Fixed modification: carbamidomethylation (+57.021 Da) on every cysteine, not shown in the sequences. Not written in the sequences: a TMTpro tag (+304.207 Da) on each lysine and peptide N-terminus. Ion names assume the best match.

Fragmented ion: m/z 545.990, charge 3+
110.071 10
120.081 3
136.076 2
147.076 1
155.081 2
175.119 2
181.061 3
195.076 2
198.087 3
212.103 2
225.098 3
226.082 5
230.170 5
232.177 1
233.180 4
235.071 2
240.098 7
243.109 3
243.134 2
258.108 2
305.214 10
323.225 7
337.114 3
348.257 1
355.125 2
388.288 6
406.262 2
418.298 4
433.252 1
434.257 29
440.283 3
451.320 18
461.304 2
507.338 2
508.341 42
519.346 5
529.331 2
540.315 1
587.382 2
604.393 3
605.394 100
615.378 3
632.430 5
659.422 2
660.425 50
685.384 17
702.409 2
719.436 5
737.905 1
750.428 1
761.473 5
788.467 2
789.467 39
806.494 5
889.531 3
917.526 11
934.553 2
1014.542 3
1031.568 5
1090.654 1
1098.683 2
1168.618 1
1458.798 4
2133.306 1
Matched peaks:
* 605.394 = y3
* 660.425 = b3
* 508.341 = y2
* 789.467 = b4
* 434.257 = b1
* 451.320 = y1
* 917.526 = b5
* 305.214 = cleaved tag
* 240.098 = internal EQ-18
* 632.430 = a3
* 519.346 = a2
* 1031.568 = b6
* 761.473 = a4
* 719.436 = y4
* 243.109 = internal QN
* 889.531 = a5
* 1014.542 = b6-17
* 587.382 = y3-18
* 243.134 = internal LE
* 155.081 = internal PG
* 406.262 = a1
* 258.108 = internal EQ
* 702.409 = y4-17
* 212.103 = internal NP
* 529.331 = b2-18
* 540.315 = precursor-17^3
* 1168.618 = b8-17
Ranking: {"ELLEQNPGK": "99%"}
Mods: only the fixed ones | Molecular formula: C60[13C]14H124N14[15N]4O22 | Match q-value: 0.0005 | Order not fixed by the main ion series: none

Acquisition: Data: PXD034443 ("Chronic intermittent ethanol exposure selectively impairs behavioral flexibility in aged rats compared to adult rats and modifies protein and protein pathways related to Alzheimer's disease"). organism=Rattus norvegicus. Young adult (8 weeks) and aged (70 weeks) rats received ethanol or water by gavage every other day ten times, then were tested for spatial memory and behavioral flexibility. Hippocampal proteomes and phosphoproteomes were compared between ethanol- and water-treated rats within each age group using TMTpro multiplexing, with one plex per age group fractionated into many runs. The sample: material: hippocampus; time: aged (70 weeks old at start); tmt mix: ethanol gavage and water gavage rats; fraction: 24. The peptides come from proteins digested with trypsin. Analysis was carried out on Q Exactive HF.